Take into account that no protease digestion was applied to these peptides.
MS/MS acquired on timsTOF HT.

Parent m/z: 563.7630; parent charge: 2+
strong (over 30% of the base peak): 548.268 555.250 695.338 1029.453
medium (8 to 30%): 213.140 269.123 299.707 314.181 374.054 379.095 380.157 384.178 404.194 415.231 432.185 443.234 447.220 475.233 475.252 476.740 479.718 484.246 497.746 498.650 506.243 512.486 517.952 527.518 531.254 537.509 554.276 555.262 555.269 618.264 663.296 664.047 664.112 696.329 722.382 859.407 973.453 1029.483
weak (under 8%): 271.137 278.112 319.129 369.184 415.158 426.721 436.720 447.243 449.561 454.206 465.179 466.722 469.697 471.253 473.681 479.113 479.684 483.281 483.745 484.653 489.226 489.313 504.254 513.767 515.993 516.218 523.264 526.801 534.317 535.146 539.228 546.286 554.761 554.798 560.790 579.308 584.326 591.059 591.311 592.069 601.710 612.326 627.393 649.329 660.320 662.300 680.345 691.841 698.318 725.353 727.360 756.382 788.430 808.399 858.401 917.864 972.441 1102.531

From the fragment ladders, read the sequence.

The precursor's neutral mass is 1125.511 Da, given m/z 563.7630 and charge 2+.

y ladder (C-terminus first), start = water + proton (19.018):
y ion 319.129: +300.111 = a gap that could be H + Y, or N + W
y ion 447.220: +128.091 = K
y ion 548.268: +101.048 = T
y ion 695.338: +147.070 = F
y ion 858.401: +163.063 = Y
y ion 972.441: +114.040 = N
y ion 1029.453: +57.012 = G
Mass difference, last y ion to MH+: 97.07 = P

Here is the b series, read from the N-terminus and starting from a proton (1.007):
b ion 269.123: +268.116 = a gap that could be H + M
b ion 432.185: +163.062 = Y
b ion 808.399: +376.214 = a gap, not read here
Spacing between the final b ion and MH+ minus water: 300.11 = a gap that could be H + Y, or N + W

Sequence with mass gaps: PGNYFTK(300.111 Da).

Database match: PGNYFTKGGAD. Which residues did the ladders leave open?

GGAD accounts for the 300.111 gap (calc. 300.107).
The whole peptide comes to 1125.509 Da, against 1125.511 measured.

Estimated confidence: almost certain
Explained peaks:
  548.27 y6
  695.34 y7
  1029.45 y10
  555.25 parent-NH3(2+)
  432.19 b4
  269.12 b3
  404.19 a4
  447.22 y5
  314.18 internal KGGA
  858.40 y8
  554.76 parent-H2O(2+)
  808.40 b7
  972.44 y9
  662.30 b6-H2O
  319.13 y4
  415.16 b4-NH3